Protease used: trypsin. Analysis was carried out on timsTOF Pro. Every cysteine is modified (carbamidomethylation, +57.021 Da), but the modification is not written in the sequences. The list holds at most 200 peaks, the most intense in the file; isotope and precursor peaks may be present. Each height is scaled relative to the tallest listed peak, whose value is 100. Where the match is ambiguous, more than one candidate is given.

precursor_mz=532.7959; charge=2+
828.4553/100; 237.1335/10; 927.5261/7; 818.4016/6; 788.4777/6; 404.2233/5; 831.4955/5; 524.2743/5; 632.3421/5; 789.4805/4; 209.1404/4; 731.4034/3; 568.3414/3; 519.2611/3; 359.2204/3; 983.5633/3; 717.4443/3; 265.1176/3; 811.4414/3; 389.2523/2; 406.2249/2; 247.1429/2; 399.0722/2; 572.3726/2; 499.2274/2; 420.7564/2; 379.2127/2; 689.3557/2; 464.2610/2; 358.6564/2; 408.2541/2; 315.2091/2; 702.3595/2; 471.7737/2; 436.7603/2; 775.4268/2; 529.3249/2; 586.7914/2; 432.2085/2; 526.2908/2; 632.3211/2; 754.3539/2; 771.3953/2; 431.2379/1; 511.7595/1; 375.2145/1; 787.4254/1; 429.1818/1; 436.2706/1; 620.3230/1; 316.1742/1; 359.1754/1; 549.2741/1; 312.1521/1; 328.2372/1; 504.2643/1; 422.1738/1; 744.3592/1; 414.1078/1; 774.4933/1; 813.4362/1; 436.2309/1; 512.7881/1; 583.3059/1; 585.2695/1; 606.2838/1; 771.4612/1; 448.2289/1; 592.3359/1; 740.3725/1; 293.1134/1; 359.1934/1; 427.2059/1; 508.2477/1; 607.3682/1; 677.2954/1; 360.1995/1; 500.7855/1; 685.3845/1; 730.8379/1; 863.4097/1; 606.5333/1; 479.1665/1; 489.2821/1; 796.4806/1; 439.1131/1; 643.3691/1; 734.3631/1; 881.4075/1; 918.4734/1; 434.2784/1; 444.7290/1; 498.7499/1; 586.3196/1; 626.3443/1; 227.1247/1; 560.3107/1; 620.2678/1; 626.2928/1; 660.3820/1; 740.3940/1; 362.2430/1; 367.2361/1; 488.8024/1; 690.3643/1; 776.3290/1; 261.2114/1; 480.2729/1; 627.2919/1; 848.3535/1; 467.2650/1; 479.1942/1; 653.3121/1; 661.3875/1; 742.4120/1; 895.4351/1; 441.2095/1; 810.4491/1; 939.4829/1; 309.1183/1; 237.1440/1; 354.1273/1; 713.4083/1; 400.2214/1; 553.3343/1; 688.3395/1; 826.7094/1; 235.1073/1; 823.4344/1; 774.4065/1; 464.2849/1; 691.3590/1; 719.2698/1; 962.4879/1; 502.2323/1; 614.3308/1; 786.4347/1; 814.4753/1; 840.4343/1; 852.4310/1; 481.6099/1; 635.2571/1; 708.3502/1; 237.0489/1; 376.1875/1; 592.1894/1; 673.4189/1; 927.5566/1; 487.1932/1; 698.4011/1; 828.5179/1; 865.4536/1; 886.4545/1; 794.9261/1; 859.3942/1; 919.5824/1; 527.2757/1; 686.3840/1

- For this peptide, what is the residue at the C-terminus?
  Arginine, i.e. R.

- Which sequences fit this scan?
  HVPVLDTGAR, 99%

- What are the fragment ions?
  y4 404.22 | y6 632.34 | y7 731.40 | y8 828.46 | y9 927.53 | y9++ 464.26 | b2 237.13 | y5-NH3 502.23 | y6-H2O 614.33 | y8-H2O 810.45 | y8-NH3 811.44 | y8-NH3++ 406.22 | b3-H2O 316.17 | a2 209.14 | prec-NH3++ 524.27 | internal-PVLDTG 583.31